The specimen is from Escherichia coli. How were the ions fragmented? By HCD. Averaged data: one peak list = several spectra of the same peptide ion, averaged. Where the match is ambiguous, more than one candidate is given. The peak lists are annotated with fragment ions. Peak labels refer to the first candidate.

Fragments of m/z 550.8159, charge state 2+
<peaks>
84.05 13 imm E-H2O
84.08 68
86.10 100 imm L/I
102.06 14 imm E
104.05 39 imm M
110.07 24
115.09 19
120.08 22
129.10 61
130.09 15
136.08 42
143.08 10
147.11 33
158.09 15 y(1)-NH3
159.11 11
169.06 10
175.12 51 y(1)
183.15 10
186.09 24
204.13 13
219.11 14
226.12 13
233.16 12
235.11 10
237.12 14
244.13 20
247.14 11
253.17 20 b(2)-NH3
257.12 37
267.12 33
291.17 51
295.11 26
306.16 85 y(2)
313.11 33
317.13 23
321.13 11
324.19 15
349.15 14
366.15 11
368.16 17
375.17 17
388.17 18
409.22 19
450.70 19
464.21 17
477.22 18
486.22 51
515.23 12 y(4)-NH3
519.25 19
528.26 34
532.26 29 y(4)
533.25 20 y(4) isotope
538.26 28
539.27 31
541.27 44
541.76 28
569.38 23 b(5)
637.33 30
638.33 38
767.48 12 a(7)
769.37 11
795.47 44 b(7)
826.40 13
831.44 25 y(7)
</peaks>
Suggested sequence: LRSIVPEMR - high, 99%
Bond coverage: 4 of 8